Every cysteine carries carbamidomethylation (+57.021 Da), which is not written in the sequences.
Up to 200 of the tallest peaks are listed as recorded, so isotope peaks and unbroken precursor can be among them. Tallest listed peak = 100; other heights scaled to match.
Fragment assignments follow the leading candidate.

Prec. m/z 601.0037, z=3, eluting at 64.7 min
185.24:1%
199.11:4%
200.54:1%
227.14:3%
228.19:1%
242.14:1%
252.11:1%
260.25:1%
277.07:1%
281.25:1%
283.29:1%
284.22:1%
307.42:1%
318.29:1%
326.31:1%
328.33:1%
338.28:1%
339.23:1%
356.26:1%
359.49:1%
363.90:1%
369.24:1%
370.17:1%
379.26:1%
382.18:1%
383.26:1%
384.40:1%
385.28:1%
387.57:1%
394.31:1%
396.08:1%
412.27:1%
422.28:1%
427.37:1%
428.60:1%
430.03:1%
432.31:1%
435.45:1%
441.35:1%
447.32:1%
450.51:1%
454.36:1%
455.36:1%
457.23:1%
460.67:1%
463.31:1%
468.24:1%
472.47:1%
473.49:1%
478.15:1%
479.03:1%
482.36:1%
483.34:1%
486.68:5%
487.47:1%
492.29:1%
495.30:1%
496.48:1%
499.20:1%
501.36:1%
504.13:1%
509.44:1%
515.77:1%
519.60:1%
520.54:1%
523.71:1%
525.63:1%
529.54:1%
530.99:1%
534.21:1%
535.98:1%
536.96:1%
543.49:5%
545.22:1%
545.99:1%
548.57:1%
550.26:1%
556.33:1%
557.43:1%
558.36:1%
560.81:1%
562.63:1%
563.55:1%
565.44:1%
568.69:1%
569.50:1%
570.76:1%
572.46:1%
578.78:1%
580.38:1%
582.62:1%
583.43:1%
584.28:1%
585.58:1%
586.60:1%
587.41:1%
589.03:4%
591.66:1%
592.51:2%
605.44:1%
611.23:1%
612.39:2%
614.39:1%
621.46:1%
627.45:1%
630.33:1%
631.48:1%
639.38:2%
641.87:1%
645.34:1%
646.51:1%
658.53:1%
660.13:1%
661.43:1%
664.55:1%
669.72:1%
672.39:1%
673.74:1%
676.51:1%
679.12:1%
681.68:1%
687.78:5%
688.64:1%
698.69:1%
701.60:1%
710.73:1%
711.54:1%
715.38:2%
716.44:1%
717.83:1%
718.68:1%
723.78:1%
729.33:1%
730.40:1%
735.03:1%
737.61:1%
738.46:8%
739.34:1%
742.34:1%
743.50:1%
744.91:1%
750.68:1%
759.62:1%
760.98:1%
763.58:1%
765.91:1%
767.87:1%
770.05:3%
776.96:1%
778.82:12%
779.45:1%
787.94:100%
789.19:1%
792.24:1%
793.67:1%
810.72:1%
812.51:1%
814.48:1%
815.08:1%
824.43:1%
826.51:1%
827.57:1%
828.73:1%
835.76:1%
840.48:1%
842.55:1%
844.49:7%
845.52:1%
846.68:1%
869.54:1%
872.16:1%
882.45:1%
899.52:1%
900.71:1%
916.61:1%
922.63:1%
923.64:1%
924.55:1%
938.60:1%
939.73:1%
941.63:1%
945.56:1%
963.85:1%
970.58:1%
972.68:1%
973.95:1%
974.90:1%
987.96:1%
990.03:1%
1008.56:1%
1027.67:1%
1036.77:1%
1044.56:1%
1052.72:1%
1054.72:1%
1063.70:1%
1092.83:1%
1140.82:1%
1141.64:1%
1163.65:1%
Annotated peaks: 687.78 is y13^2, 738.46 is y14^2 +T, 787.94 is y15^2 +V, 844.49 is y16^2 +I, 227.14 is b2 +II, 778.82 is y15-H2O^2, 199.11 is a2
Assignment: IIVTPHLGASTVEAQEK[Label:13C(6)15N(2)]
ID confidence: 0.90
PTMs: a heavy SILAC label on K17
Precursor error: +1.1 ppm
Taxon: Staphylococcus aureus
Precursor neutral mass: 1799.989 Da
Residues whose order the peaks leave open: P5-K17

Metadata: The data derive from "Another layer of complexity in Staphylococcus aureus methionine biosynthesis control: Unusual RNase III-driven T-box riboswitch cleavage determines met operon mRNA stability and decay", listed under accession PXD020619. The sample under study is from Staphylococcus aureus subsp. aureus str. Newman. The protease used was trypsin. The spectra were recorded with CID fragmentation. Fragment m/z values are accurate only to about 0.5.